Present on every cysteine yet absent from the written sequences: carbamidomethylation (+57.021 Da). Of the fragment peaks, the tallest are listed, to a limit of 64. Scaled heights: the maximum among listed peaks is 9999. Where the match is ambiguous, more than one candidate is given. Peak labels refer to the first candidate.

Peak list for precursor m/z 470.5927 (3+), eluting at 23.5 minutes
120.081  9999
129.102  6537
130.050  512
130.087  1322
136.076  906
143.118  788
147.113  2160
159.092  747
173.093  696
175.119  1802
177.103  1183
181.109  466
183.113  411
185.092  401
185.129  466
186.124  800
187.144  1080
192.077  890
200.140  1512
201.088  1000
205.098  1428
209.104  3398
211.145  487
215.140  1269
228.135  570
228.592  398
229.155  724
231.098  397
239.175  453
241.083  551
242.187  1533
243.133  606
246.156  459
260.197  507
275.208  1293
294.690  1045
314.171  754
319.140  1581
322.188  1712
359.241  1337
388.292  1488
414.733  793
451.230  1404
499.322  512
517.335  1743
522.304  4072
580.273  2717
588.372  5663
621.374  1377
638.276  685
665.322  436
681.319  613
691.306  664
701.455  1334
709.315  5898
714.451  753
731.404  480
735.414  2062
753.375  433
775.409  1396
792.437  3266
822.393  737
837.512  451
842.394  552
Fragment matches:
| m/z | ion |
|---|---|
| 129.102 | y1-H2O |
| 130.087 | y1-NH3 |
| 147.113 | y1 |
| 181.109 | a2 |
| 209.104 | b2 |
| 275.208 | y2 |
| 294.690 | y5 2+ |
| 314.171 | internal EIA |
| 322.188 | b3 |
| 388.292 | y3 |
| 451.230 | b4 |
| 499.322 | y4-H2O |
| 517.335 | y4 |
| 580.273 | b5 |
| 588.372 | y5 |
| 681.319 | a6 |
| 691.306 | b6-H2O |
| 701.455 | y6 |
| 709.315 | b6 |
| 822.393 | b7 |
ID: AHLEEEIAELKK
Confidence: secure, 99%
Modifications: none
Theoretical neutral mass: 1408.7562 Da
Precursor mass error: +0.1 ppm
Share of listed intensity explained: 44%
Backbone bonds with an ion: 10 of 11
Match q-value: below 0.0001
From protein: Centrosomal protein of 128 kDa (CEP128, Q6ZU80)
Organism: Homo sapiens
Order not fixed by the main ion series: A1-H2

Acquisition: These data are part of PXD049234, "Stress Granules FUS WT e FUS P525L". Species sampled: Homo sapiens. Arsenite-induced stress granules enriched by mild lysis and differential centrifugation, immunoprecipitated via GFP-G3BP1 on magnetic beads; on-bead reduction, alkylation, digestion, desalting; LC-MS/MS on Orbitrap Exploris 480, positive ESI. Sample conditions: material: stress granule immunoprecipitate; genotype: FUS P525L; treatment: anti-GFP pull-down (GFP-G3BP1); stress: sodium arsenite 0.5 mM. Digestion enzyme: trypsin. Setup: Orbitrap Exploris 480, HCD.